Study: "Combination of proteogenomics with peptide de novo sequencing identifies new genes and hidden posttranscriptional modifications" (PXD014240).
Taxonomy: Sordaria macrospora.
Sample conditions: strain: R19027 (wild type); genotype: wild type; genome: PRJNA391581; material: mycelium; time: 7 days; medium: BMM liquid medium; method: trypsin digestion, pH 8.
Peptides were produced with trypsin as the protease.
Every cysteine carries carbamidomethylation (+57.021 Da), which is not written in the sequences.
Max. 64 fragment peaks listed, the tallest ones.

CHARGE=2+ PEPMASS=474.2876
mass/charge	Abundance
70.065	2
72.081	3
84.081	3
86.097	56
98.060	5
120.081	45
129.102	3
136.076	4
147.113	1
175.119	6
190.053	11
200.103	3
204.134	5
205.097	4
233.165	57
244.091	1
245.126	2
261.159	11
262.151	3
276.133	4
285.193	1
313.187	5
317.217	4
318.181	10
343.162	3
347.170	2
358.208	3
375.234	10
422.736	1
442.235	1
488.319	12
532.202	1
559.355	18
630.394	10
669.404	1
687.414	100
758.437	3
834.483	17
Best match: LFGAAILSR, probability 99%
Mass error: +0.7 ppm; Cleavages seen: 8 of 8; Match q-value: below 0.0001; Precursor neutral mass: 946.561 Da; Order not shown by the fragments: none
Assignments:
y7 687.414
a2 233.165
imm. L/I 86.097
imm. F 120.081
y5 559.355
y8 834.483
y4 488.319
b2 261.159
y6 630.394
y3 375.234
b3 318.181
y1 175.119
internal GAAI 313.187
internal FGA 276.133
internal FG 205.097
y3-NH3 358.208
y2 262.151
internal GAA 200.103
internal FGAA 347.170
y2-NH3 245.126
y7-H2O 669.404